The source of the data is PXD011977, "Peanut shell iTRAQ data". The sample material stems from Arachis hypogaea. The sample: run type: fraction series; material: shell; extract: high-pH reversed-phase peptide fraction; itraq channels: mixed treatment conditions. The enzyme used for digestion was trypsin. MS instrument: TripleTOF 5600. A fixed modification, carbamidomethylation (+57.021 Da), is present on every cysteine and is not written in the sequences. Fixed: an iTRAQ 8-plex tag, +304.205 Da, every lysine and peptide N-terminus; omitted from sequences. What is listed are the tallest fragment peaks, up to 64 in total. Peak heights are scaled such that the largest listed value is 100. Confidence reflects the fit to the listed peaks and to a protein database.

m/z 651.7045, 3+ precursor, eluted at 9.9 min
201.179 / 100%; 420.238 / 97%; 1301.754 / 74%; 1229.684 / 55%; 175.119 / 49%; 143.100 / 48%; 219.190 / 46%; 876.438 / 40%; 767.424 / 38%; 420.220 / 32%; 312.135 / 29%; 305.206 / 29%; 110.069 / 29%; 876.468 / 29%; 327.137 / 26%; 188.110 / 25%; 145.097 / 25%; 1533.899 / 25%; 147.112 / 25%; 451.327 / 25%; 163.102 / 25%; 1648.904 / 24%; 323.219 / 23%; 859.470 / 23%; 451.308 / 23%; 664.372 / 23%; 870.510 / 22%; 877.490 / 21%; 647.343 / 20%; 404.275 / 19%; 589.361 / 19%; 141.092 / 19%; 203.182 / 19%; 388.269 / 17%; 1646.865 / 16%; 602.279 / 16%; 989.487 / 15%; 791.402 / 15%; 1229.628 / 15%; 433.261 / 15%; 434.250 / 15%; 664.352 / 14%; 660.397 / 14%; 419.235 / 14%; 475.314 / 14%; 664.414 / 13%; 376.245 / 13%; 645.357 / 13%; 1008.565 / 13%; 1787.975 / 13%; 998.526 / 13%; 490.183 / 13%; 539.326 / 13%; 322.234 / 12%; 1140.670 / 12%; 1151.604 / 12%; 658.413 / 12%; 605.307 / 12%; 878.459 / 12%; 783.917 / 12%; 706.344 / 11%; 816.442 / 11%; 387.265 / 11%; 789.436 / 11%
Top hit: DPQKPDNYLVR
ID confidence: confident, 99%
Runners-up: none
Theoretical neutral mass: 1952.0941 Da | Mass error: -1.2 ppm | Explained intensity: 22% | Bond coverage: 6 of 10 | Stretches of unproven order: P2-Q3, P5-D6, N7-Y8, L9-V10
Annotation:
- 420.238: b1+
- 175.119: y1+
- 767.424: y10++
- 876.468: y7+
- 1533.899: y10+
- 664.372: y5+
- 647.343: y5-NH3+
- 645.357: b3+
- 539.326: b4++
- 658.413: internal PQK
- 783.917: b8++
- 387.265: y3+